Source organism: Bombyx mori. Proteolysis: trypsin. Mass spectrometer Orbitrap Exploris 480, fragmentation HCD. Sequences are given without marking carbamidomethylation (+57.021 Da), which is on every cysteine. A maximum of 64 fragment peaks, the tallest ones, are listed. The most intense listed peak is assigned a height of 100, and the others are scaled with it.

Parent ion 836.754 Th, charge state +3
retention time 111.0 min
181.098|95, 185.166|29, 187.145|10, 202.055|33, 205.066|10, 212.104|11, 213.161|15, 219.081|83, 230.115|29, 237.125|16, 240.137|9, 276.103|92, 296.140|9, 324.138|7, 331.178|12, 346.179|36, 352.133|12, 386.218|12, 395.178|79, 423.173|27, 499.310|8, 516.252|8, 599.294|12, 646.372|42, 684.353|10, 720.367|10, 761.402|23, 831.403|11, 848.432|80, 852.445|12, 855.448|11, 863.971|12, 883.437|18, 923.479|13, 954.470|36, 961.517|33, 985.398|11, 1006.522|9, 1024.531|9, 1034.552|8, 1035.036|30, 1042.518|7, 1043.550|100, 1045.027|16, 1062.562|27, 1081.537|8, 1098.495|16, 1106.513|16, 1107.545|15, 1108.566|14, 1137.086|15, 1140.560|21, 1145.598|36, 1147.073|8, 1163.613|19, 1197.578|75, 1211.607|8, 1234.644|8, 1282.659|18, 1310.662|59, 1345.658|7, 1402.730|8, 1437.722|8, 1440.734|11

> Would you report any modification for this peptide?
Yes, the peptide carries oxidation on M2.

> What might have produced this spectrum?
AM(ox)GFPFDRPAPAATTLSDFLRPN (confident)

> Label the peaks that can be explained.
y19++	1043.55
b3	276.10
b2	219.08
y7	848.43
a4	395.18
y5	646.37
y21++	1145.60
y8	961.52
y19-NH3++	1035.04
y2	230.12
y9	1062.56
b4	423.17
y6	761.40
y10	1163.61
b10	1106.51
y21-NH3++	1137.09
y20-NH3++	1108.57
M(ox)GF internal	352.13
y3	386.22
y16++	863.97
y7-NH3	831.40
y2-H2O	212.10
M(ox)G internal	205.07
PFDRPA internal	684.35
APA internal	240.14
y11	1234.64
y13	1402.73
b10-CH4SO	1042.52